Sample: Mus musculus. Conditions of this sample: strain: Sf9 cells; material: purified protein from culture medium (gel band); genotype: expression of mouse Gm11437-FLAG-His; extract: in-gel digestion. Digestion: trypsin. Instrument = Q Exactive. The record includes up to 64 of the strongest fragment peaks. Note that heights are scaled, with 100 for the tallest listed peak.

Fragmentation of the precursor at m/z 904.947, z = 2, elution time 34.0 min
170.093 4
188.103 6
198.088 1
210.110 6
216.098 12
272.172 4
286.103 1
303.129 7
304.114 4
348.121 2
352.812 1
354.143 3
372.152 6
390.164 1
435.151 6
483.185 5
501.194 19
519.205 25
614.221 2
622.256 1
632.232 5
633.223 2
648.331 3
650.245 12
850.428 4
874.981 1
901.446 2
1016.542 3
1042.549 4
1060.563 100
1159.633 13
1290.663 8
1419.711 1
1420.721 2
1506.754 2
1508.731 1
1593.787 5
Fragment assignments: [(272.172, "y2"), (648.331, "y6"), (850.428, "y8"), (1060.563, "y10"), (1159.633, "y11"), (1290.663, "y12"), (1419.711, "y13"), (1506.754, "y14"), (1593.787, "y15"), (216.098, "b2"), (303.129, "b3"), (390.164, "b4"), (519.205, "b5"), (650.245, "b6"), (1042.549, "y10-18"), (198.088, "b2-18"), (372.152, "b4-18"), (501.194, "b5-18"), (632.232, "b6-18"), (188.103, "a2"), (286.103, "int SSE-18"), (304.114, "int SSE"), (348.121, "int SEM"), (1420.721, "y13 isotope")]
Ranking: {"[+57.0215]-SASSEMVPITTSSTTPR": "moderate, 70%"}
Neutral mass: 1807.879 Da